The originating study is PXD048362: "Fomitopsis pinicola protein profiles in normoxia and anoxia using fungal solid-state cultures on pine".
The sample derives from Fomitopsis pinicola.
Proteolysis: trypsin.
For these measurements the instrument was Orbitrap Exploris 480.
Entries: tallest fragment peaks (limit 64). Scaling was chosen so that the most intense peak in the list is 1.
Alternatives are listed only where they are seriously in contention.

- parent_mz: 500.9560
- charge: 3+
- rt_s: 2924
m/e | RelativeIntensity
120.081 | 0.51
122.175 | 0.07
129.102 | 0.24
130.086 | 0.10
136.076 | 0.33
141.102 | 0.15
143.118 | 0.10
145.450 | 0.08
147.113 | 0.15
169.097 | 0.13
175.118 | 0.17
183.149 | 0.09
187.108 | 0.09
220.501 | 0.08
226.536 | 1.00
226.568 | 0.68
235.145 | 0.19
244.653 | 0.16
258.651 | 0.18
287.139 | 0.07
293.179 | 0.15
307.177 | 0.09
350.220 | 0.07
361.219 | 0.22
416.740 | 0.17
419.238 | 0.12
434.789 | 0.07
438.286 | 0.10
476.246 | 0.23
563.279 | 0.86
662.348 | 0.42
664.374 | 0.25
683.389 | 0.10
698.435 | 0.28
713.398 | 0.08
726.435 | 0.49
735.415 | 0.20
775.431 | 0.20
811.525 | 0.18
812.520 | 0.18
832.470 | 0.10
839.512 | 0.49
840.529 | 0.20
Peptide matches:
1. YVRPPILVSDVSR (leaning, 70%)
2. YVRPPIIVSDVSR (doubtful, 30%)
The I/L forms fit the peaks equally well.
Neutral mass: 1499.846 Da
Peak labels (first sequence): y1 at 175.118, y3 at 361.219, y4 at 476.246, y5 at 563.279, y6 at 662.348, y7 at 775.431, b3 at 419.238, b4(2+) at 258.651, b5(2+) at 307.177, b6 at 726.435, b7 at 839.512, a2 at 235.145, a6 at 698.435, internal-VS-18 at 169.097, internal-VS at 187.108, imm Y at 136.076